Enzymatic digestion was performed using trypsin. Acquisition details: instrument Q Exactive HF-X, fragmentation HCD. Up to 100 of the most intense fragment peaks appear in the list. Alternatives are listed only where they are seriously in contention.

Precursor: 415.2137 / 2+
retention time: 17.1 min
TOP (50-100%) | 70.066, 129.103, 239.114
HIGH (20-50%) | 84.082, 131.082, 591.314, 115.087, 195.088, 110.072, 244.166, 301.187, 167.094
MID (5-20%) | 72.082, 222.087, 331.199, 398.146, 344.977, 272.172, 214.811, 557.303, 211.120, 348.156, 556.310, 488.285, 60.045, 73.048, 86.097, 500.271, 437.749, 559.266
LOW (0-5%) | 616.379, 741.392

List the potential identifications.
#1 THPYSPK (fairly high)

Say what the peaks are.
244.166 y2 +PK | 331.199 y3 +S | 591.314 y5 +PY | 239.114 b2 +TH | 129.103 y1-H2O | 211.120 a2 | 348.156 int. PYS | 60.045 Imm-S | 70.066 Imm-P | 84.082 Imm-K-NH3 | 110.072 Imm-H